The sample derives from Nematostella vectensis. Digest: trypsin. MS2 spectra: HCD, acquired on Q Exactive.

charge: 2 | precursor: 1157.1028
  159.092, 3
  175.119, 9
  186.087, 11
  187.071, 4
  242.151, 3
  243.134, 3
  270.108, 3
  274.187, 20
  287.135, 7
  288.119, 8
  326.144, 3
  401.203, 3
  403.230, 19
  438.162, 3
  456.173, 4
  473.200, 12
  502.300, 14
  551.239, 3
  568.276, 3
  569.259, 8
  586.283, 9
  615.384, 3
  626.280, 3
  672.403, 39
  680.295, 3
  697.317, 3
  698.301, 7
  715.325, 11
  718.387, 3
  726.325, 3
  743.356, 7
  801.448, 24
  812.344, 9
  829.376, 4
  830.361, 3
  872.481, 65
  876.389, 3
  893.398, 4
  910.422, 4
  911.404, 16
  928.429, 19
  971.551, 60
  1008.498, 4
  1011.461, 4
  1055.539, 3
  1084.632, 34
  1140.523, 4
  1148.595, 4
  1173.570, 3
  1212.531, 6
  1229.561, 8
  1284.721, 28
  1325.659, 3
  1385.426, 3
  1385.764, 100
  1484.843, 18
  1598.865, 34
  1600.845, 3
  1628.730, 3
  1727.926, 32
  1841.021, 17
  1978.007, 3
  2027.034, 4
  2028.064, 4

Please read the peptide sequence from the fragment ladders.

The 2+ precursor at m/z 1157.1028 corresponds to a neutral mass of 2312.191 Da.

Here is the y series, read from the C-terminus and starting from water plus a proton (19.018):
y1 175.119: +156.101 = R
y2 274.187: +99.068 = V
y3 403.230: +129.043 = E
y4 502.300: +99.070 = V
y5 615.384: +113.084 = L/I
y6 672.403: +57.019 = G
y7 801.448: +129.045 = E
y8 872.481: +71.033 = A
y9 971.551: +99.070 = V
y10 1084.632: +113.081 = L/I
y12 1284.721: +200.089 = a gap consistent with A + E
y13 1385.764: +101.043 = T
y14 1484.843: +99.079 = V
y16 1727.926: +243.083 = a gap consistent with D + Q, or E + N, or G + W
y17 1841.021: +113.095 = L/I
Mass difference, last y ion to MH+: 472.18 = an unresolved gap

Reading the b ions from the N-terminus, with a proton (1.007) as the start:
b2 186.087: +185.080 = a gap consistent with A + N, or G + Q
b3 287.135: +101.048 = T
b ion 473.200: +186.065 = a gap consistent with W, or A + D, or E + G
b ion 586.283: +113.083 = L/I
b ion 715.325: +129.042 = E
b ion 829.376: +114.051 = N
b ion 928.429: +99.053 = V
b ion 1229.561: +301.132 = an unresolved gap

Result: (185.080 Da)T(186.065 Da)LENVT(200.089 Da)LVAEGLVEVR, incomplete where a mass is shown. Any L could be I.

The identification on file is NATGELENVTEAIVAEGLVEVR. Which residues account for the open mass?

185.080 Da is NA, whose residues add up to 185.080.
186.065 Da is GE, whose residues add up to 186.064.
200.089 Da is EA, whose residues add up to 200.080.
Its calculated mass is 2312.186 Da, and the precursor gives 2312.191.

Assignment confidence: 0.99
Fragment assignments: 175.119 y1 +R, 274.187 y2 +V, 403.230 y3 +E, 502.300 y4 +V, 615.384 y5 +L, 672.403 y6 +G, 801.448 y7 +E, 872.481 y8 +A, 971.551 y9 +V, 1084.632 y10 +I, 1284.721 y12 +EA, 1385.764 y13 +T, 1484.843 y14 +V, 1598.865 y15 +N, 1727.926 y16 +E, 1841.021 y17 +L, 186.087 b2 +NA, 287.135 b3 +T, 473.200 b5 +GE, 586.283 b6 +L, 715.325 b7 +E, 829.376 b8 +N, 928.429 b9 +V, 1229.561 b12 +TEA, 1055.539 y20-H2O++, 270.108 b3-NH3, 326.144 b4-H2O, 456.173 b5-NH3, 568.276 b6-H2O, 569.259 b6-NH3, 697.317 b7-H2O, 698.301 b7-NH3, 812.344 b8-NH3, 910.422 b9-H2O, 911.404 b9-NH3, 1011.461 b10-H2O, 1140.523 b11-H2O, 1212.531 b12-NH3, 1148.595 precursor-NH3++, 187.071 internal GE, 243.134 internal EL, 288.119 internal TGE, 401.203 internal TGEL